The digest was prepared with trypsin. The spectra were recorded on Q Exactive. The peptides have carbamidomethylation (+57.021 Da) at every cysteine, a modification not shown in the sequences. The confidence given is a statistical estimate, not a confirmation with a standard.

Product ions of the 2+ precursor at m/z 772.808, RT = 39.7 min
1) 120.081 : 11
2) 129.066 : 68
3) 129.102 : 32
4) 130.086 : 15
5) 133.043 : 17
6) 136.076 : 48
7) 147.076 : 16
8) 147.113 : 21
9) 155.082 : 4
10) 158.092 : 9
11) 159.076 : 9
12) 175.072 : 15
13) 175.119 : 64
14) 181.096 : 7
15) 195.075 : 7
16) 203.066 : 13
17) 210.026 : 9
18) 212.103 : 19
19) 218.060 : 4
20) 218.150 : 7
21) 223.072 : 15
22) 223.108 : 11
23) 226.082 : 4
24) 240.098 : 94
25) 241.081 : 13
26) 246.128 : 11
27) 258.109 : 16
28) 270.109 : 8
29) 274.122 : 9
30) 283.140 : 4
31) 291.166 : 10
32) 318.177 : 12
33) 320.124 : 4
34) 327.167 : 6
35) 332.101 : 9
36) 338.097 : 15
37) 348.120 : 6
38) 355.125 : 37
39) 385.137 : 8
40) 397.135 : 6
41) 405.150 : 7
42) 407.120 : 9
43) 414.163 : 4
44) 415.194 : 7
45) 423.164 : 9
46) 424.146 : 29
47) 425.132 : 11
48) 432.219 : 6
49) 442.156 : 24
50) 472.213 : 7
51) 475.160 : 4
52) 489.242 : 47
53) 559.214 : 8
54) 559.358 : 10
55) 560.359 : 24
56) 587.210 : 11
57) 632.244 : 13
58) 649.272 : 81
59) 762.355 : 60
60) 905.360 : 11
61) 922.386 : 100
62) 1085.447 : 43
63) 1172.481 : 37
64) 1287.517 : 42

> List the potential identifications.
EQDSYCLCANER 0.99

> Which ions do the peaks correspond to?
{"175.119": "y1 +R", "489.242": "y4 +ANE", "649.272": "y5 +C", "762.355": "y6 +L", "922.386": "y7 +C", "1085.447": "y8 +Y", "1172.481": "y9 +S", "1287.517": "y10 +D", "258.109": "b2 +EQ", "158.092": "y1-NH3", "472.213": "y4-NH3", "632.244": "y5-NH3", "905.360": "y7-NH3", "240.098": "b2-H2O", "241.081": "b2-NH3", "355.125": "b3-H2O", "442.156": "b4-H2O", "175.072": "internal-DS-CO", "203.066": "internal-DS", "246.128": "internal-CL-CO", "274.122": "internal-CL", "475.160": "internal-CANE", "133.043": "imm(C(cam))", "136.076": "imm(Y)"}

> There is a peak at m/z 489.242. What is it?
For m/z 489.242, the assignment is y4: the last 4 residues (ANER), charge 1+.